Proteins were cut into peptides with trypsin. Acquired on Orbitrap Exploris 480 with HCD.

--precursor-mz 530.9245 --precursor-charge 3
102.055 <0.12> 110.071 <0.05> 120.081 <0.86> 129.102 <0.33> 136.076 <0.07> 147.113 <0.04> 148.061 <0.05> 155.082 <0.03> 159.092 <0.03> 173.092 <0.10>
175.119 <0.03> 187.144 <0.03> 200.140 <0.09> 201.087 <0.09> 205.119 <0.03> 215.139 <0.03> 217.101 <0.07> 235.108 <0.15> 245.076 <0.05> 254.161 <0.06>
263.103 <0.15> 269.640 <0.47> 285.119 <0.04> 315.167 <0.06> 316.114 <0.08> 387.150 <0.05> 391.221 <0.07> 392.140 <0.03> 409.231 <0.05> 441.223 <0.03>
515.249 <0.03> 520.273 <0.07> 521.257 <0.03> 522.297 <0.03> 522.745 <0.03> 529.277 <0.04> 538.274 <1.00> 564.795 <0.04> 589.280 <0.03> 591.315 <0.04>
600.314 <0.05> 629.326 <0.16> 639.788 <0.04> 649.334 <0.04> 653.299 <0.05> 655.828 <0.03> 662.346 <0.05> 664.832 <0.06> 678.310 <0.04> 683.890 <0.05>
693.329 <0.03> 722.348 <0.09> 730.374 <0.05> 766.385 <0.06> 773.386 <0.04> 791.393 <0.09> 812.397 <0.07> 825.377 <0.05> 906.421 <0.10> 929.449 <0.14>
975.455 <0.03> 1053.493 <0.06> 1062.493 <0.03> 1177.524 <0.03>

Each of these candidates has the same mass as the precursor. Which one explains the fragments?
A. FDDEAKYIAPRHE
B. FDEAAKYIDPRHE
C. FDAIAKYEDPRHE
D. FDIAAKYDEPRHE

B, which is FDEAAKYIDPRHE.

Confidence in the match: 99%
Annotation: 102.055 is immonium E | 110.071 is immonium H | 120.081 is immonium F | 136.076 is immonium Y | 148.061 is y1 | 173.092 is internal EA-CO | 200.140 is internal AK | 201.087 is internal EA | 235.108 is a2 | 245.076 is internal DE | 254.161 is internal PR | 263.103 is b2 | 269.640 is y4(2+) | 285.119 is y2 | 316.114 is internal DEA | 387.150 is internal DEAA | 391.221 is internal PRH | 392.140 is b3 | 441.223 is y3 | 520.273 is y8-H2O(2+) | 529.277 is y8(2+) | 538.274 is y4 | 564.795 is y9(2+) | 591.315 is y10-H2O(2+) | 600.314 is y10(2+) | 653.299 is y5 | 655.828 is y11-H2O(2+) | 664.832 is y11(2+) | 722.348 is b12(2+) | 766.385 is y6 | 825.377 is b7 | 929.449 is y7 | 1053.493 is b9